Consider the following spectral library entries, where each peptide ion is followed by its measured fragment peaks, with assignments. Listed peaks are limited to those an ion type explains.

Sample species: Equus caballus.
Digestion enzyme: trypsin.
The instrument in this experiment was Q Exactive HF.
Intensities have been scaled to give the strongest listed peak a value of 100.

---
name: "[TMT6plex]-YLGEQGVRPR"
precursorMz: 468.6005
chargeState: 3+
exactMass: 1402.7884
peak_list:
  112.087: 31  # imm. R-NH3
  136.076: 44  # imm. Y
  158.092: 27  # y1-NH3
  175.119: 100  # y1
  187.071: 8  # internal GE
  230.170: 96  # cleaved tag
  255.145: 17  # y2-NH3
  272.171: 47  # y2
  348.200: 14  # y6-NH3 2+
  356.714: 36  # y6 2+
  365.238: 15  # a1
  393.233: 58  # b1
  411.246: 22  # y3-NH3
  449.745: 11  # y8 2+
  478.322: 7  # a2
  506.288: 25  # y9 2+
  506.317: 27  # b2
  510.315: 9  # y4-NH3
  563.340: 64  # b3
  567.336: 46  # y5-NH3
  584.363: 12  # y5
  664.387: 22  # a4
  692.382: 39  # b4
  695.394: 15  # y6-NH3
  881.460: 16  # y8-NH3
  898.484: 9  # y8
  994.542: 13  # y9-NH3
Reliability: near certain